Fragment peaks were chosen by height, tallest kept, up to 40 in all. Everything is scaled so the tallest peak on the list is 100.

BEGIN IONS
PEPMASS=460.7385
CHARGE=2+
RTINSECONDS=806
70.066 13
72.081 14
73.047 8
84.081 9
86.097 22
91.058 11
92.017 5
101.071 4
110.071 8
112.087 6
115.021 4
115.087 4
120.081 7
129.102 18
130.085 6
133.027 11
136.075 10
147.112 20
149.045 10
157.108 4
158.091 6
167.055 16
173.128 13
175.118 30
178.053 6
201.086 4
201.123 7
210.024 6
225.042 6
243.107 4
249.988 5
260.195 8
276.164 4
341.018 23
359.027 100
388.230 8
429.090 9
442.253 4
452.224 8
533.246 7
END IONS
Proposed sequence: unidentified

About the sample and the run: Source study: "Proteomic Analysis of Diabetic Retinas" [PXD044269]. Sampled organism(s): Mus musculus. The study asks how diabetes changes the retinal proteome and O-glycoproteome in mice. Retinas from streptozotocin-induced diabetic and vehicle-treated control mice were taken 12 weeks after injection and analysed by global GeLC-MS/MS proteomics, with a separate O-glycan enriched workflow. Experimental condition: strain: C57BL/6J; material: retina; extract: global proteome (no glycan enrichment). Proteolytic enzyme: trypsin. The instrument in this experiment was LTQ Orbitrap Velos; ions were fragmented by HCD.